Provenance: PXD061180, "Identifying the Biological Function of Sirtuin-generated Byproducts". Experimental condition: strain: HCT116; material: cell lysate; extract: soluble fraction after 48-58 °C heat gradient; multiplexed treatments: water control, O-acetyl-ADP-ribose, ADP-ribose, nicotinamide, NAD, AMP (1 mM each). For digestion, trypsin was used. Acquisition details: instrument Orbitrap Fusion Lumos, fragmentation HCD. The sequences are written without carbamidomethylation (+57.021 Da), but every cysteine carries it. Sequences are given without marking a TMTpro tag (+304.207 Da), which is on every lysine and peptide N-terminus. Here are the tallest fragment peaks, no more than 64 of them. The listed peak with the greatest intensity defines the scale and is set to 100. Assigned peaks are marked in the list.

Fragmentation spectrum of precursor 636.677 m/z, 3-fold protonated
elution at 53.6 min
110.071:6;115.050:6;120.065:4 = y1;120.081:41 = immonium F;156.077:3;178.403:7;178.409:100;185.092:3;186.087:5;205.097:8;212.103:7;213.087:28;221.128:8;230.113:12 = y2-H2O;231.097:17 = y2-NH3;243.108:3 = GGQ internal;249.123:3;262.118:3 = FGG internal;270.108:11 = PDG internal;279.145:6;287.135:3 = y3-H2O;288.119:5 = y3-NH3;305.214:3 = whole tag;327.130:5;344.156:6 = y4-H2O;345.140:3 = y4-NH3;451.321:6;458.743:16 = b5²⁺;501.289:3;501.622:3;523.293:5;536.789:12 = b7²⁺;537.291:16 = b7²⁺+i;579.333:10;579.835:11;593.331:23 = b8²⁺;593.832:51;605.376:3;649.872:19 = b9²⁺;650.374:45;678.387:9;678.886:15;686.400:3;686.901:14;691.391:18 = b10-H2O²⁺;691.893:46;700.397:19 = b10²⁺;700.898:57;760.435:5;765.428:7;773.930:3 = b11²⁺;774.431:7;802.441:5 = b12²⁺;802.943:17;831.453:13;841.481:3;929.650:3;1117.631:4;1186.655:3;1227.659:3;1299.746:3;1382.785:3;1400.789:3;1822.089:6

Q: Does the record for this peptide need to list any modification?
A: No, there is none to report.

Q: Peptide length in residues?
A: The peptide is 15 residues long.

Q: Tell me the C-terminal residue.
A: Threonine (T)

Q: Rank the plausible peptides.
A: NERPDGVLLTFGGQT (99%)

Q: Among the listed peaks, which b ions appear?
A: b5, b7, b8, b9, b10, b11 and b12.